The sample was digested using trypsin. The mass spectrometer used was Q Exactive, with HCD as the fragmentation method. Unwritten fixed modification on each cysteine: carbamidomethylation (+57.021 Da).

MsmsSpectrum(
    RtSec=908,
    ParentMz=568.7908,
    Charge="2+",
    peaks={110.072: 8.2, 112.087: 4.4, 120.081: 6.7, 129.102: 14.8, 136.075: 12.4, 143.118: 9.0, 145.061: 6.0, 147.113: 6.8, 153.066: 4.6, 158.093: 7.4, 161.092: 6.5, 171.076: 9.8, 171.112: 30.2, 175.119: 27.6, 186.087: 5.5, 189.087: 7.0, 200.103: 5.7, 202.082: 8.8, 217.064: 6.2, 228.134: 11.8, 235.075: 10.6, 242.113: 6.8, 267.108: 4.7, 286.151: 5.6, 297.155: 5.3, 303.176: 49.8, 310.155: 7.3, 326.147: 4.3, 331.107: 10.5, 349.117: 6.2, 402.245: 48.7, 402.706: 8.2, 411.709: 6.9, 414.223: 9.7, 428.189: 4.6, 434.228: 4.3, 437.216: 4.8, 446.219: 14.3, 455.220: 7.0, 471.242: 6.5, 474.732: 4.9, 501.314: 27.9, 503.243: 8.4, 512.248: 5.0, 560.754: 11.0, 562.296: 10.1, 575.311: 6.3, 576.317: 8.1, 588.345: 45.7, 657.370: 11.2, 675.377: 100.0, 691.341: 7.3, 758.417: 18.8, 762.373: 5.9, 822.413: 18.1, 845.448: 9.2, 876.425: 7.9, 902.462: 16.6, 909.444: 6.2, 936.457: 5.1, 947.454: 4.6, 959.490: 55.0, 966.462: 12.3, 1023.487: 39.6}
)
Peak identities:
| m/z | ion |
|---|---|
| 175.12 | y1 |
| 303.18 | y3 |
| 402.25 | y4 |
| 501.31 | y5 |
| 588.35 | y6 |
| 675.38 | y7 |
| 822.41 | y8 |
| 411.71 | y8²⁺ |
| 909.44 | y9 |
| 966.46 | y10 |
| 1023.49 | y11 |
| 512.25 | y11²⁺ |
| 171.11 | b2 |
| 228.13 | b3 |
| 158.09 | y1-NH3 |
| 286.15 | y3-NH3 |
| 657.37 | y7-H2O |
| 758.42 | y8-CH4SO |
| 402.71 | y8-H2O²⁺ |
| 845.45 | y9-CH4SO |
| 446.22 | y9-H2O²⁺ |
| 902.46 | y10-CH4SO |
| 474.73 | y10-H2O²⁺ |
| 959.49 | y11-CH4SO |
| 503.24 | y11-H2O²⁺ |
| 297.16 | b4-H2O |
| 143.12 | a2 |
| 145.06 | internal-GS |
| 202.08 | internal-GGS |
| 217.06 | internal-SM(+15.99)-H2O |
| 235.08 | internal-SM(+15.99) |
| 349.12 | internal-GGSM(+15.99) |
| 112.09 | R-NH3 immonium |
Rank 1: IGGSM(+15.99)SSVVGAR (99%)
Molecular formula: C45H81N15O17S
Theoretical neutral mass: 1135.5656 Da
Error: +1.3 ppm
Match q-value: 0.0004
Peptide ends: one end was not made by the enzyme
Residues whose order the peaks leave open: G10-A11